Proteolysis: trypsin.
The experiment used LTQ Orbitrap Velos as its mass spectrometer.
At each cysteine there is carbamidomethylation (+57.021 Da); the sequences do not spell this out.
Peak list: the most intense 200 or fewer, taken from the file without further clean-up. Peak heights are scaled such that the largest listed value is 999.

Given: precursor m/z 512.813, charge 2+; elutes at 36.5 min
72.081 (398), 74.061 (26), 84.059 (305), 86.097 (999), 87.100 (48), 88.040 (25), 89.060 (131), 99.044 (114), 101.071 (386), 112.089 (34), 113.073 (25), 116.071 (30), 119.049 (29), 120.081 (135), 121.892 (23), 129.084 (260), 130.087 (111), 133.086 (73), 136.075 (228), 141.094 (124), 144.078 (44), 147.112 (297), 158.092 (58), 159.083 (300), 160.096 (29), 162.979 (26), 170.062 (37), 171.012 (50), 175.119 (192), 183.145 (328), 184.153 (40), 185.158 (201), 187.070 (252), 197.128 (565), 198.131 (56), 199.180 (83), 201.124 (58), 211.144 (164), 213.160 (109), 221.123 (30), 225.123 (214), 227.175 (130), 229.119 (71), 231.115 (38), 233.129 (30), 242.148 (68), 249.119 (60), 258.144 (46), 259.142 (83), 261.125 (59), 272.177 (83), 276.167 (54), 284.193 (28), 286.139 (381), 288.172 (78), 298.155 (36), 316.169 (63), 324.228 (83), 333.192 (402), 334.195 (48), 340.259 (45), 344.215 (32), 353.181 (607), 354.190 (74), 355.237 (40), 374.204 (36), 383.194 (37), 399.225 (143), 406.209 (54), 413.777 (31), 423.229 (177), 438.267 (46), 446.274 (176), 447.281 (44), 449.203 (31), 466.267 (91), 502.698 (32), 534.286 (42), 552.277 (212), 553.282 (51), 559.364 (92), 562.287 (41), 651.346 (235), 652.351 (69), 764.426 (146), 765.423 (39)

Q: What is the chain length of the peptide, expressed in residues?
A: Residues: 8.

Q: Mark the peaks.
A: y1 147.112, y2 333.192, y3 446.274, y4 559.364, b2 225.123, b3 353.181, b4 466.267, y2-NH3 316.169, a2 197.128, a4 438.267, internal LLL 340.259, Imm-L/I 86.097, Imm-Q 101.071, Imm-L/I 13C 87.100, a2 13C 198.131, y2 13C 334.195, y3 13C 447.281

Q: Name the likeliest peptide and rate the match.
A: [Gln->pyro-Glu]-QIQLLLWK, probability 0.98
Probable co-eluting peptide: DAVIYPILVEFTR (3+), giving y1 175.119, b2 187.070, y2 276.167, b3 286.139, b4 399.225, y4 552.277, b5 562.287, y5 651.346, y6 764.426